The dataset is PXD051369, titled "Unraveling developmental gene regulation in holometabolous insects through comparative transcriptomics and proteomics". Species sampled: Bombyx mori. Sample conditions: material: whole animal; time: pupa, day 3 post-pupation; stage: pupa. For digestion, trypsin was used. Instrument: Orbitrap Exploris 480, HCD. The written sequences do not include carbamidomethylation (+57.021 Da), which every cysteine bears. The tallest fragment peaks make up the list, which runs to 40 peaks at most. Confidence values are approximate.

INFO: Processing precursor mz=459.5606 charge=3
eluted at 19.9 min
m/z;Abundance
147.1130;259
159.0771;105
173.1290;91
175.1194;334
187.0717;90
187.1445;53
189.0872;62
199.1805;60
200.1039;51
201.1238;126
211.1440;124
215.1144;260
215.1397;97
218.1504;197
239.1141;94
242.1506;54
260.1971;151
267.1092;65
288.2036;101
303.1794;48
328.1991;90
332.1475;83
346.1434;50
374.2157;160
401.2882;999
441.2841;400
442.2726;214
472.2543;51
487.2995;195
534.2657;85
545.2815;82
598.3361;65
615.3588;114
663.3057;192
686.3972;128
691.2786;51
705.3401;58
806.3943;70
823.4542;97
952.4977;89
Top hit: ADTHEHAQLAQR
Posterior probability: 99%
Mods: none; Monoisotopic mass: 1375.6593 Da; Precursor error: +0.5 ppm; Cleavages seen: 10 of 11; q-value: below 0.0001; Precursor neutral mass: 1375.660 Da; Residues the ladder does not order: A1-D2
Marked peaks: 159.08 [a(2)], 175.12 [y(1)], 187.07 [b(2)], 303.18 [y(2)], 346.14 [b(6)++], 374.22 [y(3)], 487.30 [y(4)], 545.28 [y(9)++], 598.34 [y(5)-NH3], 615.36 [y(5)], 686.40 [y(6)], 691.28 [b(6)], 823.45 [y(7)], 952.50 [y(8)]